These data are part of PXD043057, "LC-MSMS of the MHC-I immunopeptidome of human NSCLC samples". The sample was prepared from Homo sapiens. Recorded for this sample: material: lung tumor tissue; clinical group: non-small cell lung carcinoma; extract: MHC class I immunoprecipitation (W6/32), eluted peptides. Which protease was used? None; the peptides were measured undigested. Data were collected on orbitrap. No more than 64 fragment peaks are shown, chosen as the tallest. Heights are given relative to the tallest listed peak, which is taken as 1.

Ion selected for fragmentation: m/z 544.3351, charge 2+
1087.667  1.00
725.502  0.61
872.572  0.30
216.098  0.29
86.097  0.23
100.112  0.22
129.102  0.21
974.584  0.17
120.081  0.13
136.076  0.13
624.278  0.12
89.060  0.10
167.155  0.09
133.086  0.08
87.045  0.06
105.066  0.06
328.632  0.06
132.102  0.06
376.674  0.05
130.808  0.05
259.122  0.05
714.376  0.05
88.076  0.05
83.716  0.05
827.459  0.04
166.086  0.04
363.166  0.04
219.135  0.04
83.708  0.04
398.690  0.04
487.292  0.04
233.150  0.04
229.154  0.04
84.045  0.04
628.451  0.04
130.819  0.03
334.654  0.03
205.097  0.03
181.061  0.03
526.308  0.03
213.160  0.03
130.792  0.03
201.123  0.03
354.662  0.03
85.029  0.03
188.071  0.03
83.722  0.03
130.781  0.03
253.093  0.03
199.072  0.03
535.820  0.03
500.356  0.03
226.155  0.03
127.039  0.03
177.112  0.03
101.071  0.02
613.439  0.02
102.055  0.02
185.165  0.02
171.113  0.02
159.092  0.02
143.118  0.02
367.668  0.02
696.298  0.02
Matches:
  SQFPKVRIL, probability 99%
Mods: none | Explained intensity: 52% | Bond coverage: 5 of 8 | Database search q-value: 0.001 | Organism: Homo sapiens | Observed mass: 1086.656 Da | Residues whose order the peaks leave open: S1-Q2, V6-I8
What each peak is:
1087.667  1.00 precursor
725.502  0.61 y6
872.572  0.30 y7
216.098  0.29 b2
86.097  0.23 immonium L/I
100.112  0.22 ?
129.102  0.21 ?
974.584  0.17 ?
120.081  0.13 immonium F
136.076  0.13 ?
624.278  0.12 ?
89.060  0.10 ?
167.155  0.09 ?
133.086  0.08 ?
87.045  0.06 ?
105.066  0.06 ?
328.632  0.06 ?
132.102  0.06 y1
376.674  0.05 ?
130.808  0.05 ?
259.122  0.05 ?
714.376  0.05 ?
88.076  0.05 ?
83.716  0.05 ?
827.459  0.04 ?
166.086  0.04 ?
363.166  0.04 b3
219.135  0.04 ?
83.708  0.04 ?
398.690  0.04 ?
487.292  0.04 ?
233.150  0.04 ?
229.154  0.04 ?
84.045  0.04 immonium Q-NH3
628.451  0.04 y5
130.819  0.03 ?
334.654  0.03 ?
205.097  0.03 ?
181.061  0.03 ?
526.308  0.03 ?
213.160  0.03 ?
130.792  0.03 ?
201.123  0.03 ?
354.662  0.03 ?
85.029  0.03 ?
188.071  0.03 ?
83.722  0.03 ?
130.781  0.03 ?
253.093  0.03 ?
199.072  0.03 b2-NH3
535.820  0.03 precursor-NH3(2+)
500.356  0.03 y4
226.155  0.03 ?
127.039  0.03 ?
177.112  0.03 ?
101.071  0.02 immonium Q
613.439  0.02 ?
102.055  0.02 ?
185.165  0.02 ?
171.113  0.02 ?
159.092  0.02 ?
143.118  0.02 ?
367.668  0.02 ?
696.298  0.02 ?